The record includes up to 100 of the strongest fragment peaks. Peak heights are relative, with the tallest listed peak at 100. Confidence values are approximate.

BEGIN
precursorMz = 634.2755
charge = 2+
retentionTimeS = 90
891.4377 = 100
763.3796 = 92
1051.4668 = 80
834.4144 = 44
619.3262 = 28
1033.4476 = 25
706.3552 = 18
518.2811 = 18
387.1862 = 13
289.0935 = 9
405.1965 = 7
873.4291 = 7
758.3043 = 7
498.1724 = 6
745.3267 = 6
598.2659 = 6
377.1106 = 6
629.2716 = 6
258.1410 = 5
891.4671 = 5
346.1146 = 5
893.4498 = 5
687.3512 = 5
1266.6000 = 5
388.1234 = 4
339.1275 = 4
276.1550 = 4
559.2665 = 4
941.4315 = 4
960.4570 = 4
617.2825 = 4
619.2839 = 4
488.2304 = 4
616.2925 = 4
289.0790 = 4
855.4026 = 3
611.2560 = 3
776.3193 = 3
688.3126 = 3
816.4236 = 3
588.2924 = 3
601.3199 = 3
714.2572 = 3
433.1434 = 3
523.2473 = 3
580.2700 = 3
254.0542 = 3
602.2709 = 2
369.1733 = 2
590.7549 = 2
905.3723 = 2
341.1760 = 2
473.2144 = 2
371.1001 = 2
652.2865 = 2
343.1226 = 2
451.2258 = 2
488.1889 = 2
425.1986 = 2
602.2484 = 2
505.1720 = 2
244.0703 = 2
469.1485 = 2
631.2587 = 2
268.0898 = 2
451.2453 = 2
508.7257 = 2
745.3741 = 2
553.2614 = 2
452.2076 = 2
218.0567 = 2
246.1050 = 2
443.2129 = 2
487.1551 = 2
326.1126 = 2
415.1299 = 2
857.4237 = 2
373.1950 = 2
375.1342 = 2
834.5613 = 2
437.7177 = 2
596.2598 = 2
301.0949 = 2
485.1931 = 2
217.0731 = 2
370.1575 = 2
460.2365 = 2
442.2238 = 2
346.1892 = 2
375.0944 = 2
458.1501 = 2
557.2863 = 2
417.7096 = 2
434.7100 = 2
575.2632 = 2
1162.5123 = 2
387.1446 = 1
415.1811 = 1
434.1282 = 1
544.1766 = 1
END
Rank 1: SEC(cam)GAGSTLEEK
Confidence: very high, 99%
Modified residues: carbamidomethylation on C3
Theoretical neutral mass: 1266.5398 Da
Share of listed intensity explained: 71%
Bond coverage: 10 of 11
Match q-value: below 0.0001
Peak labels: 891.4377 y9; 763.3796 y7; 1051.4668 y10; 834.4144 y8; 619.3262 y5; 1033.4476 y10-H2O; 706.3552 y6; 518.2811 y4; 387.1862 y3-H2O; 289.0935 internal-C(cam)GA; 405.1965 y3; 873.4291 y9-H2O; 377.1106 b3; 258.1410 y2-H2O; 346.1146 internal-C(cam)GAG; 276.1550 y2; 601.3199 y5-H2O; 590.7549 y11++; 505.1720 b5; 745.3741 y7-H2O; 218.0567 internal-C(cam)G; 246.1050 internal-GST; 487.1551 b5-H2O; 373.1950 y7-H2O++; 417.7096 y8++; 1162.5123 y11-H2O; 434.1282 b4; 544.1766 b6-H2O

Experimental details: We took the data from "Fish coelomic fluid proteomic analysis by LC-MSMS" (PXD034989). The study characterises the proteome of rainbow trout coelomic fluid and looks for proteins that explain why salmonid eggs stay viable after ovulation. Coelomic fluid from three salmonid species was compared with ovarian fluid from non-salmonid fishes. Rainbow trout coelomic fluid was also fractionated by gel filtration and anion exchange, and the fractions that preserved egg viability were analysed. The digestion used trypsin. Measured on timsTOF Pro.